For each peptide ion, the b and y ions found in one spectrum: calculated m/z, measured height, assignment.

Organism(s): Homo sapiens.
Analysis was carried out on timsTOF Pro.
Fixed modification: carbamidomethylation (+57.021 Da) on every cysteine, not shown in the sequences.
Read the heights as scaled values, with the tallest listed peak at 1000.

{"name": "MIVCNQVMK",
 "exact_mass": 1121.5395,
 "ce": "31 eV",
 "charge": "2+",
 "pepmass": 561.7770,
 "peaks": [[245.132, 1000, "b(2)"], [278.153, 476, "y(2)"], [344.200, 585, "b(3)"], [377.222, 518, "y(3)"], [504.231, 695, "b(4)"], [619.323, 342, "y(5)"], [746.332, 55, "b(6)"], [779.354, 542, "y(6)"], [878.422, 232, "y(7)"], [991.506, 573, "y(8)"]]}

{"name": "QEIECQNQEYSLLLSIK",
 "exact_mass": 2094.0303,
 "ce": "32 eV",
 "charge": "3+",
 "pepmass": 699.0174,
 "peaks": [[258.108, 479, "b(2)"], [260.197, 85, "y(2)"], [343.744, 324, "y(6)^2"], [347.229, 222, "y(3)"], [371.193, 349, "b(3)"], [460.313, 676, "y(4)"], [468.792, 275, "y(8)^2"], [500.235, 774, "b(4)"], [533.313, 285, "y(9)^2"], [573.397, 563, "y(5)"], [597.342, 260, "y(10)^2"], [654.364, 285, "y(11)^2"], [660.266, 187, "b(5)"], [686.481, 518, "y(6)"], [773.513, 1000, "y(7)"], [788.324, 384, "b(6)"], [798.409, 236, "y(13)^2"], [902.367, 574, "b(7)"], [919.472, 338, "y(15)^2"], [936.576, 524, "y(8)"], [1030.426, 521, "b(8)"], [1065.619, 204, "y(9)"], [1159.468, 387, "b(9)"], [1193.678, 169, "y(10)"], [1307.721, 77, "y(11)"]]}

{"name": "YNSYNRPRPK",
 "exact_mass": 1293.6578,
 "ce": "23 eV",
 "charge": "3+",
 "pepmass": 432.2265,
 "peaks": [[278.114, 942, "b(2)"], [465.767, 971, "y(7)^2"], [497.319, 615, "y(4)"], [509.283, 894, "y(8)^2"], [566.305, 1000, "y(9)^2"]]}

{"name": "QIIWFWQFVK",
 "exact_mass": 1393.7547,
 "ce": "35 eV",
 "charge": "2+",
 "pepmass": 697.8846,
 "peaks": [[246.181, 768, "y(2)"], [393.250, 1000, "y(3)"], [521.308, 326, "y(4)"], [688.382, 225, "b(5)"], [707.388, 651, "y(5)"], [854.456, 341, "y(6)"], [1040.535, 558, "y(7)"], [1153.619, 271, "y(8)"]]}

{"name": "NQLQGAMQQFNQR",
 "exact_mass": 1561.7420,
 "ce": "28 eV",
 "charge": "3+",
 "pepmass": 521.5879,
 "peaks": [[356.193, 1000, "b(3)"], [417.220, 879, "y(3)"], [541.273, 836, "b(5)"], [564.289, 785, "y(4)"], [612.310, 629, "b(6)"], [660.828, 491, "y(11)^2"], [692.347, 836, "y(5)"], [820.406, 586, "y(6)"], [951.447, 509, "y(7)"], [1079.505, 664, "y(9)"]]}

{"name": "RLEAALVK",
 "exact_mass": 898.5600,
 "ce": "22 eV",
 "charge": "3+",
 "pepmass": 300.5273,
 "peaks": [[246.181, 518, "y(2)"], [270.192, 762, "b(2)"], [359.265, 350, "y(3)"], [372.237, 385, "y(7)^2"], [399.235, 686, "b(3)"], [470.272, 623, "b(4)"], [501.340, 434, "y(5)"], [541.309, 1000, "b(5)"]]}

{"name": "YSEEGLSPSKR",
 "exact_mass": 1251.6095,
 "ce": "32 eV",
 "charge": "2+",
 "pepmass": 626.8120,
 "peaks": [[251.103, 498, "b(2)"], [380.145, 466, "b(3)"], [487.299, 329, "y(4)"], [509.188, 461, "b(4)"], [574.331, 1000, "y(5)"], [687.415, 347, "y(6)"], [744.436, 201, "y(7)"], [766.325, 215, "b(7)"], [873.479, 511, "y(8)"], [1002.521, 41, "y(9)"], [1089.553, 196, "y(10)"]]}

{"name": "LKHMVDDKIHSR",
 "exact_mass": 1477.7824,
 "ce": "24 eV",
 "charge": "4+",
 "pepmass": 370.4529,
 "peaks": [[262.151, 675, "y(2)"], [399.210, 803, "y(3)"], [420.208, 1000, "b(7)^2"], [485.259, 786, "y(8)^2"], [512.294, 521, "y(4)"], [640.389, 367, "y(5)"], [755.416, 513, "y(6)"], [870.443, 393, "y(7)"], [969.511, 675, "y(8)"]]}

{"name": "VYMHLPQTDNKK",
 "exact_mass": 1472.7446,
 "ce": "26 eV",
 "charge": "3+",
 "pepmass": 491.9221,
 "peaks": [[263.139, 563, "b(2)"], [275.208, 637, "y(2)"], [389.251, 689, "y(3)"], [415.722, 645, "y(7)^2"], [504.278, 311, "y(4)"], [531.238, 222, "b(4)"], [540.793, 904, "y(9)^2"], [605.325, 259, "y(5)"], [606.314, 437, "y(10)^2"], [644.323, 141, "b(5)"], [687.845, 696, "y(11)^2"], [733.384, 341, "y(6)"], [741.375, 319, "b(6)"], [830.437, 1000, "y(7)"], [943.521, 326, "y(8)"]]}

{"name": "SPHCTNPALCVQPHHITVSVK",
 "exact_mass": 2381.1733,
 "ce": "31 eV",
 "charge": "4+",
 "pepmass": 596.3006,
 "peaks": [[333.213, 380, "y(3)"], [349.140, 533, "b(6)^2"], [397.666, 641, "b(7)^2"], [432.282, 179, "y(4)"], [433.185, 418, "b(8)^2"], [460.769, 1000, "y(8)^2"], [482.182, 598, "b(4)"], [509.296, 543, "y(9)^2"], [533.329, 424, "y(5)"], [573.325, 310, "y(10)^2"], [583.229, 435, "b(5)"], [622.859, 467, "y(11)^2"], [646.413, 299, "y(6)"], [697.272, 837, "b(6)"], [702.874, 250, "y(12)^2"], [759.417, 478, "y(13)^2"], [783.472, 446, "y(7)"], [865.362, 250, "b(8)"], [1017.584, 1000, "y(9)"]]}

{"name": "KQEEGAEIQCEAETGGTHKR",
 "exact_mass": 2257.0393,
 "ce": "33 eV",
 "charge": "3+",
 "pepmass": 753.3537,
 "peaks": [[378.709, 808, "y(7)^2"], [443.219, 1000, "b(8)^2"], [643.305, 477, "b(6)"], [756.411, 569, "y(7)"], [772.347, 277, "b(7)"], [885.454, 100, "y(8)"], [1001.450, 631, "y(18)^2"], [1065.479, 823, "y(19)^2"], [1302.563, 246, "b(11)"]]}

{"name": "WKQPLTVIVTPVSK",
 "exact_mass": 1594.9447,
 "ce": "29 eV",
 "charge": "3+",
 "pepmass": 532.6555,
 "peaks": [[377.716, 1000, "b(6)^2"], [430.266, 769, "y(4)"], [443.240, 436, "b(3)"], [531.314, 479, "y(5)"], [533.326, 692, "b(9)^2"], [540.293, 496, "b(4)"], [630.382, 624, "y(6)"], [653.377, 530, "b(5)"], [743.466, 974, "y(7)"], [853.493, 530, "b(7)"], [943.582, 385, "y(9)"]]}

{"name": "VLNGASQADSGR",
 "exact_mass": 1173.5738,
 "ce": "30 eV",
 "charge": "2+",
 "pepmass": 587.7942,
 "peaks": [[319.172, 830, "y(3)"], [505.237, 545, "y(5)"], [633.295, 989, "y(6)"], [720.327, 875, "y(7)"], [791.364, 648, "y(8)"], [848.386, 1000, "y(9)"], [856.416, 409, "b(9)"], [962.429, 557, "y(10)"]]}

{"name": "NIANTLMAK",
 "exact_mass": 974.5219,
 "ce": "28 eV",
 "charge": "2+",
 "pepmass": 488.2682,
 "peaks": [[349.190, 372, "y(3)"], [462.274, 419, "y(4)"], [514.262, 284, "b(5)"], [563.322, 230, "y(5)"], [677.365, 277, "y(6)"], [748.402, 1000, "y(7)"], [758.387, 446, "b(7)"], [861.486, 304, "y(8)"]]}